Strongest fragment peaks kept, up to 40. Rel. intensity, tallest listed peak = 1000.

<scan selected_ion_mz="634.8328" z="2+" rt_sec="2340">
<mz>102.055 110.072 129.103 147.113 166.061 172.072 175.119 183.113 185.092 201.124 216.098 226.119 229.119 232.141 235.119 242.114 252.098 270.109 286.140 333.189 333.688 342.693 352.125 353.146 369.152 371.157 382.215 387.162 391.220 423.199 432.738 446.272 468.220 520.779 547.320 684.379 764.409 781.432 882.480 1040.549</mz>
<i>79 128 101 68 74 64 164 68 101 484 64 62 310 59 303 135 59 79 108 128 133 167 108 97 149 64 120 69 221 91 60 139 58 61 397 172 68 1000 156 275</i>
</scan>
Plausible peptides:
  VEGTTPHTITGR | high
Modifications: none; Formula: C53H89N17O19; Calculated mass: 1267.6521 Da; Matched intensity: 76%; Bonds covered: 10 of 11; Precursor neutral mass: 1267.651 Da
Interpreted peaks: [(102.055, "imm(E)"), (110.072, "imm(H)"), (175.119, "y_1"), (201.124, "a_2"), (229.119, "b_2"), (232.141, "y_2"), (235.119, "int. PH"), (286.140, "b_3"), (333.189, "y_3"), (333.688, "y_6-H2O^2"), (342.693, "y_6^2"), (382.215, "y_7-H2O^2"), (391.220, "y_7^2"), (432.738, "y_8-H2O^2"), (446.272, "y_4"), (520.779, "y_10^2"), (547.320, "y_5"), (684.379, "y_6"), (764.409, "y_7-NH3"), (781.432, "y_7"), (882.480, "y_8"), (1040.549, "y_10")]

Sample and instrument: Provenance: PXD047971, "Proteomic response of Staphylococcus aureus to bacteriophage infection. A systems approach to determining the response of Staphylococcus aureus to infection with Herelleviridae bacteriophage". The sample analysed here came from Staphylococcus aureus. Sample conditions: strain: SA191REV (sequence type 239); material: cells; medium: LB. The digest was prepared with trypsin. Run on Q Exactive HF.